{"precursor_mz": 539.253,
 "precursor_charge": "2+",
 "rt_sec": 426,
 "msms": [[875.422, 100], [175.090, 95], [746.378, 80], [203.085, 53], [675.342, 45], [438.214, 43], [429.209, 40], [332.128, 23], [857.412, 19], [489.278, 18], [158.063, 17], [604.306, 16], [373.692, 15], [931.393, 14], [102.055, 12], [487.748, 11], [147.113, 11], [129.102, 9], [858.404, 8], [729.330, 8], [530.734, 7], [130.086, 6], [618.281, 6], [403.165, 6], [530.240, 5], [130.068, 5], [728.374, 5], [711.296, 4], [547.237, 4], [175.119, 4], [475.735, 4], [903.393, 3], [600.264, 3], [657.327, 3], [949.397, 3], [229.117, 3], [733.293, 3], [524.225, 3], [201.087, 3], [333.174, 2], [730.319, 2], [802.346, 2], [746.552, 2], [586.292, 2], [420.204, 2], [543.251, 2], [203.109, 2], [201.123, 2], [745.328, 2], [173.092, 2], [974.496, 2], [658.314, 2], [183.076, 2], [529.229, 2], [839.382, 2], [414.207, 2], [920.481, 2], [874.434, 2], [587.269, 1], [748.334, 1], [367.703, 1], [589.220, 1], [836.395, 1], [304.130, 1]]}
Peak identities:
m/z 875.422: y_8
m/z 175.090: a_2
m/z 746.378: y_7
m/z 203.085: b_2
m/z 675.342: y_6
m/z 438.214: y_8²⁺
m/z 429.209: y_8-H2O²⁺
m/z 332.128: b_3
m/z 857.412: y_8-H2O
m/z 489.278: y_4
m/z 604.306: y_5
m/z 373.692: y_7²⁺
m/z 931.393: b_9
m/z 102.055: imm. E
m/z 487.748: y_9²⁺
m/z 147.113: y_1
m/z 129.102: y_1-H2O
m/z 858.404: y_8-NH3
m/z 530.734: prec-NH3²⁺
m/z 130.086: y_1-NH3
m/z 403.165: b_4
m/z 728.374: y_7-H2O
m/z 903.393: a_9
m/z 657.327: y_6-H2O
m/z 229.117: internal-VE
m/z 201.087: internal-EA
m/z 333.174: y_3
m/z 802.346: b_8
m/z 586.292: y_5-H2O
m/z 201.123: internal-VE-CO
m/z 745.328: b_7
m/z 173.092: internal-EA-CO
m/z 974.496: y_9
m/z 658.314: y_6-NH3
m/z 183.076: internal-EA-H2O
m/z 414.207: internal-AADR
m/z 304.130: a_3
Matches: {"CVEAADRGEK": 0.99}
PTMs: none
Theoretical neutral mass: 1076.4921 Da
Backbone bonds with an ion: 9 of 9
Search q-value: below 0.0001
Species: Akkermansia muciniphila
Precursor neutral mass: 1076.491 Da

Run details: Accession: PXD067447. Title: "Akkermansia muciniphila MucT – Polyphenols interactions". Biological source: Akkermansia muciniphila ATCC BAA-835. Sample details: strain: MucT (ATCC BAA-835); material: cells; medium: basal medium; treatment: vehicle control; time: 12 h. Digested with trypsin. Run on Orbitrap Exploris 480, fragmented with HCD.